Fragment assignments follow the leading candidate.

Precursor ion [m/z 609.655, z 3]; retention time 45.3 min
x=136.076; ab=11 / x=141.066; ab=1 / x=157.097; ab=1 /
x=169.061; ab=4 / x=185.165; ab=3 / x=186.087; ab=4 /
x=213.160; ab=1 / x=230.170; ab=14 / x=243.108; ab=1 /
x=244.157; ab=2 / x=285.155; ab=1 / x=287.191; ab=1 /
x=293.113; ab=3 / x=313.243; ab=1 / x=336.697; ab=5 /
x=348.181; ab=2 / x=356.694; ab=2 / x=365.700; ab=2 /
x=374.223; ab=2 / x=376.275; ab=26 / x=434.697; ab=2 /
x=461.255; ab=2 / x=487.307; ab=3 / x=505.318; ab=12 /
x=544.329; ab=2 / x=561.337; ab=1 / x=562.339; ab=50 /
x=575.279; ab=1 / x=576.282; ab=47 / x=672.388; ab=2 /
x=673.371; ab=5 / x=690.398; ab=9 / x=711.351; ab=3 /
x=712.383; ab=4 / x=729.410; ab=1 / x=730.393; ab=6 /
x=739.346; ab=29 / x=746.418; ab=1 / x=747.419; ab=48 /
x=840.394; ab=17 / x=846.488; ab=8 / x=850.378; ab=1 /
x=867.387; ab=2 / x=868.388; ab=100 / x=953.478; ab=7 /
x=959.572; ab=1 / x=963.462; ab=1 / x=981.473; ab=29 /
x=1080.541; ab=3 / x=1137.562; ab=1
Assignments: 376.275 y1 +K(+229.16), 505.318 y2 +E, 562.339 y3 +G, 690.398 y4 +Q, 747.419 y5 +G, 846.488 y6 +V, 959.572 y7 +L, 287.191 b1 +(+229.16)-G, 374.223 b2 +S, 461.255 b3 +S, 576.282 b4 +D, 739.346 b5 +Y, 868.388 b6 +E, 981.473 b7 +L, 1080.541 b8 +V, 1137.562 b9 +G, 487.307 y2-H2O, 244.157 y2-H2O++, 544.329 y3-H2O, 672.388 y4-H2O, 673.371 y4-NH3, 336.697 y4-H2O++, 729.410 y5-H2O, 730.393 y5-NH3, 365.700 y5-NH3++, 850.378 b6-H2O, 963.462 b7-H2O, 711.351 a5, 840.394 a6, 953.478 a7, 157.097 VG internal, 185.165 LV-CO internal, 186.087 GQ internal, 213.160 LV internal, 243.108 GQG internal, 285.155 VGQ internal, 293.113 YE internal, 136.076 Y immonium, 230.170 whole tag
Sequences that fit:
- (+229.16)-GSSDYELVGQGEK(+229.16) (very strong)
Modifications: a TMT 6/10/11-plex tag on the N-terminus and a TMT 6/10/11-plex tag on K13; Elemental formula: C73[13C]8H129N17[15N]2O28; Intensity explained: 95%; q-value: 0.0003; Protein: Dynactin subunit 2 (DCTN2-p50, Q7K2D2); Protein positions: 84-96; Taxon: Drosophila melanogaster; Neutral mass: 1825.943 Da

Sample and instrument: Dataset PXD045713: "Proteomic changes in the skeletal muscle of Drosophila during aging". Taxon: Drosophila melanogaster. The sample: run type: fraction series; strain: w1118; material: thorax (skeletal muscle), male; mixed conditions: age 1 week and 8 weeks; fraction: 3. Peptides were produced with trypsin as the protease. Instrument = Orbitrap Fusion; fragmentation = HCD.